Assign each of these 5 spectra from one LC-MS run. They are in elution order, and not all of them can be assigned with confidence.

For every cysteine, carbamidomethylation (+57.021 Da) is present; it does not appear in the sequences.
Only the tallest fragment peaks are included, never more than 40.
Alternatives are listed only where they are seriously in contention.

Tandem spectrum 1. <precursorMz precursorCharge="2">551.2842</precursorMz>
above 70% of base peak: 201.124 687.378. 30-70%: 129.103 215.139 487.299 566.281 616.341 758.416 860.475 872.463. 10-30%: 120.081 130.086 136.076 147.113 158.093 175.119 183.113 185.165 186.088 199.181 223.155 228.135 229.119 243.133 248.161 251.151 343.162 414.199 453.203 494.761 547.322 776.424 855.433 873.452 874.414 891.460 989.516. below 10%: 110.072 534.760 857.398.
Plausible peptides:
1) DLNAAEALQR picked at isotope +1 [0.90]
Annotated peaks: 175.119 is y1 | 487.299 is y4 | 616.341 is y5 | 687.378 is y6 | 758.416 is y7 | 872.463 is y8 | 229.119 is b2 | 343.162 is b3 | 414.199 is b4 | 158.093 is y1-17 | 855.433 is y8-17 | 201.124 is a2 | 186.088 is int(NA) | 228.135 is int(LN)

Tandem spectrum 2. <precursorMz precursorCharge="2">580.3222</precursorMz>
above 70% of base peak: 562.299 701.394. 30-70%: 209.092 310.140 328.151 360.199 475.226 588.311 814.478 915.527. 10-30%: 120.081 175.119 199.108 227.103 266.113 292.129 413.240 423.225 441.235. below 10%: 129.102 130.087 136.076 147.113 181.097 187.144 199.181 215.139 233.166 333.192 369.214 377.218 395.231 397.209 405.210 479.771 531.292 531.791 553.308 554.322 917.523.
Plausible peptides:
1) [Acetyl]-TTTILLDGQR [0.99]
Annotated peaks: 175.119 is y1 | 360.199 is y3 | 475.226 is y4 | 588.311 is y5 | 701.394 is y6 | 814.478 is y7 | 915.527 is y8 | 227.103 is b2-18 | 328.151 is b3-18 | 441.235 is b4-18 | 554.322 is b5-18 | 187.144 is int(TI-28) | 215.139 is int(TI)

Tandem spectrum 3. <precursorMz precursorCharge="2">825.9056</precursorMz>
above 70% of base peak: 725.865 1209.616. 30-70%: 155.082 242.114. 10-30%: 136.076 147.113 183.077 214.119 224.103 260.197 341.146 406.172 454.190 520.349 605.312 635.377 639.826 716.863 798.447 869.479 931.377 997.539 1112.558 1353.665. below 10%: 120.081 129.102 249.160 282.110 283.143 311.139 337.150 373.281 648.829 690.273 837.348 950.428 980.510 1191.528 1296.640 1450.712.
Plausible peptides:
1) [Acetyl]-SAPGSPDQAYDFLLK [0.99]
Annotated peaks: 147.113 is y1 | 260.197 is y2 | 373.281 is y3 | 520.349 is y4 | 635.377 is y5 | 798.447 is y6 | 869.479 is y7 | 997.539 is y8 | 1112.558 is y9 | 1209.616 is y10 | 605.312 is y10(2+) | 1296.640 is y11 | 648.829 is y11(2+) | 1353.665 is y12 | 1450.712 is y13 | 725.865 is y13(2+) | 129.102 is y1-18 | 980.510 is y8-17 | 639.826 is y11-18(2+) | 716.863 is y13-18(2+) | 183.077 is b2-18 | 337.150 is b4-18 | 155.082 is int(PG) | 224.103 is int(PGS-18) | 242.114 is int(PGS) | 341.146 is int(PDQ) | 454.190 is int(PGSPD) | 690.273 is int(PDQAYD) | 120.081 is immonium F | 136.076 is immonium Y

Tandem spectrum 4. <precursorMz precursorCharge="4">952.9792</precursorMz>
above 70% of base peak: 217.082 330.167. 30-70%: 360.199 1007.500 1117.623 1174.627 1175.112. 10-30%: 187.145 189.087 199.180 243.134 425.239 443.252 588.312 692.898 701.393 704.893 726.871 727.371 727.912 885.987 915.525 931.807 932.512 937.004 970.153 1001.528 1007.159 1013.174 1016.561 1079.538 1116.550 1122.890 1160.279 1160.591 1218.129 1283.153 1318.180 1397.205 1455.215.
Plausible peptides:
1) SEILESLQDGTAESPYSHLGGIDYKTTTILLDGQR picked at isotope +1 [0.70]
2) SEILESLQ[Deamidated]DGTAESPYSHLGGIDYKTTTILLDGQR [0.20]
A deamidated peptide is hard to tell from a heavier isotope of the unmodified one.
Annotated peaks (top candidate): 360.199 is y3 | 588.312 is y5 | 701.393 is y6 | 915.525 is y8 | 1016.561 is y9 | 1117.623 is y10 | 704.893 is y12(2+) | 932.512 is y17(2+) | 1174.627 is y21(2+) | 1218.129 is y22(2+) | 1318.180 is y24(2+) | 1397.205 is y26(2+) | 931.807 is y26(3+) | 970.153 is y27(3+) | 1079.538 is y30(3+) | 217.082 is b2 | 330.167 is b3 | 443.252 is b4 | 425.239 is b4-18 | 189.087 is a2 | 243.134 is int(EI)

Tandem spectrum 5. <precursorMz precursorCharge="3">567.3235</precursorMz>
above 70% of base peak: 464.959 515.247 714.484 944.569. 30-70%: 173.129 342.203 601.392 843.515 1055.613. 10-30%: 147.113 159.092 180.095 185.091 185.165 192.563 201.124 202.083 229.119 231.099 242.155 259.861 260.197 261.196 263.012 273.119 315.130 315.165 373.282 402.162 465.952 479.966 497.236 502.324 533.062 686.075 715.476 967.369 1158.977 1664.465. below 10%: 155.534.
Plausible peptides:
1) ISNAQ[Deamidated]LQTELVEILK [0.85]
2) ISN[Deamidated]AQLQTELVEILK [0.10]
The fragments leave the site open.
Annotated peaks (top candidate): 147.113 is y1 | 260.197 is y2 | 373.282 is y3 | 502.324 is y4 | 601.392 is y5 | 843.515 is y7 | 944.569 is y8 | 201.124 is b2 | 315.165 is b3 | 515.247 is b5 | 497.236 is b5-18 | 173.129 is a2 | 202.083 is int(SN) | 229.119 is int(VE) | 231.099 is int(TE) | 273.119 is int(SNA) | 315.130 is int(NAQ[Deamidated]) | 342.203 is int(ELV) | 402.162 is int(SNAQ[Deamidated])

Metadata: The specimen is from Homo sapiens. The digesting enzyme was trypsin. The experiment used HCD for fragmentation.